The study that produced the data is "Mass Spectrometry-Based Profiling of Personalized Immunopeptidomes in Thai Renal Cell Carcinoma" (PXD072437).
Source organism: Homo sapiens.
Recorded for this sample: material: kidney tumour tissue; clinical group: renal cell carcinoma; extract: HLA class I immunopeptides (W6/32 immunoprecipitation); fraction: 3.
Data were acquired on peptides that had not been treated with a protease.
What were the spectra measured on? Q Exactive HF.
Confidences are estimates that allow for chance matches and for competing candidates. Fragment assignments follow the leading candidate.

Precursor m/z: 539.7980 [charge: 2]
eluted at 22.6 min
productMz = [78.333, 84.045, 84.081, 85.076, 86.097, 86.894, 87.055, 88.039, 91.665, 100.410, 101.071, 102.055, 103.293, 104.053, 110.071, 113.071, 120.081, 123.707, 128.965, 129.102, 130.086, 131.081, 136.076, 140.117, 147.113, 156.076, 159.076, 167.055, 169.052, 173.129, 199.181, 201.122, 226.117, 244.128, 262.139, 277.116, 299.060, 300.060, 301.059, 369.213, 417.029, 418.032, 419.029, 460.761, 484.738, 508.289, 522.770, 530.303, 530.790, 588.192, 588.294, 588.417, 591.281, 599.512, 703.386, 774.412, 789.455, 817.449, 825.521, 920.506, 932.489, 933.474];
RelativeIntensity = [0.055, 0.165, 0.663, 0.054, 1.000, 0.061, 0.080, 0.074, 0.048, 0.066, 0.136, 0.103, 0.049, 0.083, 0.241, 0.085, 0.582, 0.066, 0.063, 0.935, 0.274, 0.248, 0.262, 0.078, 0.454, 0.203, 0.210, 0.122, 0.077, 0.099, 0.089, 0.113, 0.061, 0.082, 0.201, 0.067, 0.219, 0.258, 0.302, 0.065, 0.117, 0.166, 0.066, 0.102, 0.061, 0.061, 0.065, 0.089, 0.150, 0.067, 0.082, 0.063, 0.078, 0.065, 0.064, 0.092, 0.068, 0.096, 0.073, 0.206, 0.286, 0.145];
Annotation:
y1+	147.113
y2+	262.139
y7+	920.506
y7++	460.761
b2+	159.076
b5+	591.281
b7+	817.449
b8+	932.489
y1-H2O+	129.102
y1-NH3+	130.086
y2-H2O+	244.128
a2+	131.081
a7+	789.455
precursor-H2O++	530.790
imm(E-H2O)	84.045
imm(K-NH3)	84.081
imm(L/I)	86.097
imm(D)	88.039
imm(E)	102.055
imm(F)	120.081
Best candidate: GTFERLLDK
How sure: 95%
Error: -0.4 ppm
Intensity explained: 58%
From protein: Hepatocyte growth factor-regulated tyrosine kinase substrate (HGS, O14964)
Protein positions: 6-14
Species: Homo sapiens
Order not shown by the fragments: G1-T2, F3-R5